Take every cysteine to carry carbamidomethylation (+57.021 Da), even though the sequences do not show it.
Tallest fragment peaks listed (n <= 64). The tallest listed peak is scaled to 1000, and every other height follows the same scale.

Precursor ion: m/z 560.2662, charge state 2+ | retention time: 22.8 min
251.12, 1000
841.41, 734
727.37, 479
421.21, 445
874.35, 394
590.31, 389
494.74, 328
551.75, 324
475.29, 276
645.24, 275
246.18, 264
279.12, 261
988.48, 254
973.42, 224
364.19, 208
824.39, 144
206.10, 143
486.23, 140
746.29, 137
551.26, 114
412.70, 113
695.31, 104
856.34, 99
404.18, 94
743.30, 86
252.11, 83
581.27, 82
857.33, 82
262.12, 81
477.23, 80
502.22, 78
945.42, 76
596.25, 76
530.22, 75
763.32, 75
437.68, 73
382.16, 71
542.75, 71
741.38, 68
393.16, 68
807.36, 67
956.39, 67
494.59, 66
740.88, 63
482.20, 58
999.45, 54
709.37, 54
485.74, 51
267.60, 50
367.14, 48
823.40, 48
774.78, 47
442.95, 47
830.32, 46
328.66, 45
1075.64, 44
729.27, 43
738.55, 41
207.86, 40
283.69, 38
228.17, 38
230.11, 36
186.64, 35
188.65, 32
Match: MFNHDTQVK (prob. 99%)
Molecular formula: C48H74N14O15S
Matched intensity: 82%
Protein's organism: Chaetomium thermophilum
Neutral mass: 1118.518 Da
Stretches of unproven order: none
Fragment assignments:
251.12, 1000 [a2]
841.41, 734 [y7]
727.37, 479 [y6]
421.21, 445 [y7^2]
874.35, 394 [b7]
590.31, 389 [y5]
494.74, 328 [y8^2]
551.75, 324 [precursor-17^2]
475.29, 276 [y4]
645.24, 275 [b5]
246.18, 264 [y2]
279.12, 261 [b2]
988.48, 254 [y8]
973.42, 224 [b8]
364.19, 208 [y6^2]
824.39, 144 [y7-17]
206.10, 143 [?]
486.23, 140 [y8-17^2]
746.29, 137 [b6]
551.26, 114 [precursor-18^2]
412.70, 113 [y7-17^2]
695.31, 104 [?]
856.34, 99 [b7-18]
404.18, 94 [?]
743.30, 86 [?]
252.11, 83 [NH internal]
581.27, 82 [?]
857.33, 82 [b7-17]
262.12, 81 [FN internal]
477.23, 80 [?]
502.22, 78 [a4]
945.42, 76 [a8]
596.25, 76 [?]
530.22, 75 [b4]
763.32, 75 [?]
437.68, 73 [b7^2]
382.16, 71 [?]
542.75, 71 [?]
741.38, 68 [?]
393.16, 68 [b3]
807.36, 67 [?]
956.39, 67 [b8-17]
494.59, 66 [?]
740.88, 63 [?]
482.20, 58 [HDTQ internal]
999.45, 54 [?]
709.37, 54 [y6-18]
485.74, 51 [y8-18^2]
267.60, 50 [?]
367.14, 48 [NHD internal]
823.40, 48 [y7-18]
774.78, 47 [?]
442.95, 47 [?]
830.32, 46 [?]
328.66, 45 [?]
1075.64, 44 [?]
729.27, 43 [?]
738.55, 41 [?]
207.86, 40 [?]
283.69, 38 [?]
228.17, 38 [y2-18]
230.11, 36 [TQ internal]
186.64, 35 [?]
188.65, 32 [?]

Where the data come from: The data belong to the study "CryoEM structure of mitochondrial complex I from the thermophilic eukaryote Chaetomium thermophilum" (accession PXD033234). Sample: Thermochaetoides thermophila. Sample conditions: material: purified mitochondrial complex I. The digest was prepared with trypsin. Spectra were recorded on Orbitrap Fusion Lumos using HCD fragmentation.